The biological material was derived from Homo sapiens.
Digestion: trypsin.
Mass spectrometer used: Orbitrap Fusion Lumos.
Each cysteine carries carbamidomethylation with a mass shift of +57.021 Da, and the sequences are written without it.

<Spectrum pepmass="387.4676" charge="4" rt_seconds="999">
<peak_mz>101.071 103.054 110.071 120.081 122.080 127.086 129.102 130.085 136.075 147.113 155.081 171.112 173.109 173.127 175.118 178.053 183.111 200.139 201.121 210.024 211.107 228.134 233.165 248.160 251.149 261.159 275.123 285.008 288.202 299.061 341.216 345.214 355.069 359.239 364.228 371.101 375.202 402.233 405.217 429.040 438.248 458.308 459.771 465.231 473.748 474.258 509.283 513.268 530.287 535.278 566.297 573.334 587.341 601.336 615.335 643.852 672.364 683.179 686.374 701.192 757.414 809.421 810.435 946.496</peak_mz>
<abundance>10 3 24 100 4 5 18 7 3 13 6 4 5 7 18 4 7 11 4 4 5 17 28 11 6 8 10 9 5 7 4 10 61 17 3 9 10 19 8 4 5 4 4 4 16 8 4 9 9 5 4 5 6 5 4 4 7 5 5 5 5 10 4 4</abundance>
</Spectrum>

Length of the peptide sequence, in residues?
14 amino acid residues.

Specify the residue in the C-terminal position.
Lysine (K)

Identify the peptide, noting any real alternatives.
1) FLNLIHHAAQGPTK	firm, 99%

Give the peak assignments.
147.113: y1
248.160: y2
345.214: y3
173.109: y3^2
402.233: y4
530.287: y5
601.336: y6
672.364: y7
809.421: y8
405.217: y8^2
946.496: y9
473.748: y9^2
643.852: y12^2
261.159: b2
375.202: b3
438.248: b7^2
509.283: b9^2
129.102: y1-18
130.085: y1-17
513.268: y5-17
465.231: y9-17^2
233.165: a2
127.086: int. GP-28
155.081: int. GP
200.139: int. LN-28
228.134: int. LN
251.149: int. IH
275.123: int. HH
341.216: int. LNL
101.071: imm. Q
110.071: imm. H
120.081: imm. F

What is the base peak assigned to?
The peak at m/z 120.081 is the ion imm. F, which here means the immonium ion of phenylalanine.

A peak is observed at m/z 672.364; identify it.
The identity of the m/z 672.364 peak is y7: the last 7 residues (AAQGPTK), charge 1+.

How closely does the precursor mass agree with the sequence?
From the calculated m/z, 387.4677, an error of -0.2 ppm follows.

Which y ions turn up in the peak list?
y1, y2, y3, y4, y5, y6, y7, y8, y9 and y12.